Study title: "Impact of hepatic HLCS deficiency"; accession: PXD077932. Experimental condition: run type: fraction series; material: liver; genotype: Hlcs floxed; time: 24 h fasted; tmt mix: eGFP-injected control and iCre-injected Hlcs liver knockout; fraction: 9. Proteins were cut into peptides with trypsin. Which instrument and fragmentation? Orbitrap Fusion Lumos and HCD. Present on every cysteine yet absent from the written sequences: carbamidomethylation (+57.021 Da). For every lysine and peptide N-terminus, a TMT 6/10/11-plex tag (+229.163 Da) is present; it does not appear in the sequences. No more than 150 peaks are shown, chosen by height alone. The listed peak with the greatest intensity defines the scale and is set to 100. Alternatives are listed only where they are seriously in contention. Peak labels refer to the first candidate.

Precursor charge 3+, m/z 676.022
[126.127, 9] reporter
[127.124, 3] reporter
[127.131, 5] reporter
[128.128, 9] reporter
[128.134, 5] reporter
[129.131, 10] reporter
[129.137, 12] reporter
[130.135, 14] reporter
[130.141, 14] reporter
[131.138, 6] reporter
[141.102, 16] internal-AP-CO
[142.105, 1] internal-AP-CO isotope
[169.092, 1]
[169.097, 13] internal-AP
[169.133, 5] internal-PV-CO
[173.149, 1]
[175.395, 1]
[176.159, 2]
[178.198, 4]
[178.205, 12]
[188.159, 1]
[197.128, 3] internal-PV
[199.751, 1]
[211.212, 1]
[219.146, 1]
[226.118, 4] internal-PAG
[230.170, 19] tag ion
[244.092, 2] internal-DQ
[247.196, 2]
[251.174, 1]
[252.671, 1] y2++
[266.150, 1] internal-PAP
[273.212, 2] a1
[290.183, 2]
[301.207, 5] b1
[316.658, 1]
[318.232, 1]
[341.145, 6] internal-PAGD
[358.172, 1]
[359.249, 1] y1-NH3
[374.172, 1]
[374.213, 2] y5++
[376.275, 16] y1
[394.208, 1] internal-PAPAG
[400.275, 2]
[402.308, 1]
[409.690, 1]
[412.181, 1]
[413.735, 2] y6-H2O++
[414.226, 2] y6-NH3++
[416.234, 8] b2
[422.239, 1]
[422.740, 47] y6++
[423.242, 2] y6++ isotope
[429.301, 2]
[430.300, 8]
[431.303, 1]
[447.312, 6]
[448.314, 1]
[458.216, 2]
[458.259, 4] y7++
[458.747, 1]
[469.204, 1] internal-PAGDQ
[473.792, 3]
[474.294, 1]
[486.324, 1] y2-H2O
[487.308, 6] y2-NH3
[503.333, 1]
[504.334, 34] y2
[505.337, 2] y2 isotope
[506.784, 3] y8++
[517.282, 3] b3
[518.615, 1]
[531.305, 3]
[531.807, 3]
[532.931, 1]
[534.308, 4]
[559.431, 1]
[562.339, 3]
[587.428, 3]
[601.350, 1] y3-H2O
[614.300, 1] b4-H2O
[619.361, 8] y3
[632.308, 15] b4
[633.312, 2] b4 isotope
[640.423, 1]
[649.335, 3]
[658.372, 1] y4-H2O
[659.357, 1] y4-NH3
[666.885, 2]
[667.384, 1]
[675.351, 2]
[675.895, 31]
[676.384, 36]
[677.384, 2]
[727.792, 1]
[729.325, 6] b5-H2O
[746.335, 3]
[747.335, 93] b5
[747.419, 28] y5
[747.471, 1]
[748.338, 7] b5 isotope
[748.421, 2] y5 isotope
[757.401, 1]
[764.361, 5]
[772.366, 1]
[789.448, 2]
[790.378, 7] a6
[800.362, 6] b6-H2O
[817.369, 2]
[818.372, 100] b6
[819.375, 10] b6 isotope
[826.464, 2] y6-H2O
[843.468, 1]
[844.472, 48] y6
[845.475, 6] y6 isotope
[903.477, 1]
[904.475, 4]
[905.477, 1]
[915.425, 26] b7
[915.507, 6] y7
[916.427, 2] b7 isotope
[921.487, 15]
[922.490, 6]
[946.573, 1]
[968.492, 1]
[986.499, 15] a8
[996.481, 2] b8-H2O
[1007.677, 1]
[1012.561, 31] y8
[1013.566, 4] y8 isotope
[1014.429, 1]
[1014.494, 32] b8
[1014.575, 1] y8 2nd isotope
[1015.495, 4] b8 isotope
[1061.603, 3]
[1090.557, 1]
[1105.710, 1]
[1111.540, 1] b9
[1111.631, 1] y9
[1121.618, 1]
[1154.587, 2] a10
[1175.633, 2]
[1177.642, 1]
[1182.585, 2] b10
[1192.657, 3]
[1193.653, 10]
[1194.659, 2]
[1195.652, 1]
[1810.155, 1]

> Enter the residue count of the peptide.
Its length is 16 residues.

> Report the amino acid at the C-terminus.
Lysine (K)

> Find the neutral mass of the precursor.
It comes to 2025.044 Da, via (m/z − 1.00728) × 3.

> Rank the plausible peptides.
ADTDDAPVPAPAGDQK - 0.99

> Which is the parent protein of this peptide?
Nucleobindin-1 (Nucb1, Q02819), residues 420 to 435.